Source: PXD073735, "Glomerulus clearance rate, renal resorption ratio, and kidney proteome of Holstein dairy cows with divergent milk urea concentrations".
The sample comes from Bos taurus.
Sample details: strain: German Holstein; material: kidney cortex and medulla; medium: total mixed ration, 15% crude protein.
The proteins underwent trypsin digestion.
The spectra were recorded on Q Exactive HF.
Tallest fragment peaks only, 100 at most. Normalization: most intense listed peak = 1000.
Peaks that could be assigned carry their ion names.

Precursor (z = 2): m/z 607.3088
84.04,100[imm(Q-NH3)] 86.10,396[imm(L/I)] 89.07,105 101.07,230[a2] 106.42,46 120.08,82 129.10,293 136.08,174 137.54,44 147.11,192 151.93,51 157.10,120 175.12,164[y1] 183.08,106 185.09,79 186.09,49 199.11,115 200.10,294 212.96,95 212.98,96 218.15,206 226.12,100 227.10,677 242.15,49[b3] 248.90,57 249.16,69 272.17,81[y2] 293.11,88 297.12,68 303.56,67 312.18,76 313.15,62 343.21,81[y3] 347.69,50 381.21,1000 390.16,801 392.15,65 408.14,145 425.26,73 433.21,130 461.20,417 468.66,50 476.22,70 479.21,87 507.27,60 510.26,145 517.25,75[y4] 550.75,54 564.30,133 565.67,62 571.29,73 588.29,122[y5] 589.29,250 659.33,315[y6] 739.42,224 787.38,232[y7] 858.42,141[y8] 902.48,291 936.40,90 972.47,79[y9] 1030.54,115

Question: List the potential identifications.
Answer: AGLNAQAAC(pam)APR
Reliability: secure, 99%
Likely co-fragmented peptide: SPQYSQVIHR, 2+, precursor 607.82. Ions: 185.09 is b2; 312.18 is y2; 313.15 is b3; 425.26 is y3; 476.22 is b4; 739.42 is y6; 902.48 is y7; 1030.54 is y8